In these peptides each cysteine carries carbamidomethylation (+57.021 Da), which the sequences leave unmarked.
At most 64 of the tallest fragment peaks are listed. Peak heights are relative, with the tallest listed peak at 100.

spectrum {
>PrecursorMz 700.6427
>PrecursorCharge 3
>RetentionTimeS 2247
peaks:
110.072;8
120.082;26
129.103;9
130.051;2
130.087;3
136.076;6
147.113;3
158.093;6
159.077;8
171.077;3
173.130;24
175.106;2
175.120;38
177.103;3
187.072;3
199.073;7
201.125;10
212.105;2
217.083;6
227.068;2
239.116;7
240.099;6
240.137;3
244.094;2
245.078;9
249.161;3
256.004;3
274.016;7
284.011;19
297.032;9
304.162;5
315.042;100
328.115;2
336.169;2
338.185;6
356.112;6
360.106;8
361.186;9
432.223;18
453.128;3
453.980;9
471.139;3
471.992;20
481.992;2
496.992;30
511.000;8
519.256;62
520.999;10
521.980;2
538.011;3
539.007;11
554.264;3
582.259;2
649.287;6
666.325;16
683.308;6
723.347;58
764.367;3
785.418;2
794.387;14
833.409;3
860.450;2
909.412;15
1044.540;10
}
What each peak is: 175.120 y_1 +R; 361.186 y_3 +AD; 432.223 y_4 +A; 519.256 y_5 +S; 666.325 y_6 +F; 723.347 y_7 +G; 794.387 y_8 +A; 909.412 y_9 +D; 201.125 b_2 +SL; 158.093 y_1-NH3; 173.130 a_2; 159.077 int TG; 187.072 int DA; 199.073 int SE-H2O; 217.083 int SE; 227.068 int EN(+0.98)-H2O; 244.094 int DAG; 245.078 int EN(+0.98); 360.106 int N(+0.98)ED; 120.082 imm(F)
Putative peptide: SLSTGGSEVEN(+0.98)EDAGFSAADR
Match confidence: high
Formula: C84H130N24O39 | Calculated mass: 2098.8927 Da | Protein's organism: Homo sapiens | Observed mass: 2098.906 Da

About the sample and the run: This one is from Homo sapiens. The peptides result from digestion with trypsin. Frag. method: HCD.